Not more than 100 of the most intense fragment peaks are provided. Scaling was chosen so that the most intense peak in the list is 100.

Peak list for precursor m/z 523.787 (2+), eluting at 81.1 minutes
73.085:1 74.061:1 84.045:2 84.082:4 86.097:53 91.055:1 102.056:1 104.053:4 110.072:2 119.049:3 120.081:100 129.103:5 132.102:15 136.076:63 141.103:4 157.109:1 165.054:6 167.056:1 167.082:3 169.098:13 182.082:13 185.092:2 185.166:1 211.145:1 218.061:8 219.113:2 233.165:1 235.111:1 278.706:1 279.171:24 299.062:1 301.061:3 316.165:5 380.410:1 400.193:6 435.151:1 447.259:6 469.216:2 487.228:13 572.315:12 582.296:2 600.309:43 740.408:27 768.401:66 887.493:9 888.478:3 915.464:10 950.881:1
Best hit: RQDSIPAFL - high
PTMs: none | Explained intensity: 74% | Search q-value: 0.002 | From protein: Mitotic spindle assembly checkpoint protein MAD1 (MAD1L1, Q9Y6D9) | Position in protein: 696-704
Annotated peaks: 120.081 [immonium F], 768.401 [b7], 86.097 [immonium L/I], 600.309 [b5], 740.408 [a7], 279.171 [y2], 132.102 [y1], 169.098 [int. PA], 487.228 [b4], 572.315 [a5], 915.464 [b8], 447.259 [y4], 400.193 [b3], 316.165 [int. PAF], 141.103 [int. PA-CO], 469.216 [b4-H2O], 582.296 [b5-H2O], 219.113 [int. AF], 84.045 [immonium Q-NH3], 211.145 [int. IP], 235.111 [b4-H2O++]

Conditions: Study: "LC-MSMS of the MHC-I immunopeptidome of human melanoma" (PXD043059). Sample source (organism): Homo sapiens. Was there a digestion step? No, the peptides were measured without protease treatment. Tandem mass spectra were obtained on orbitrap.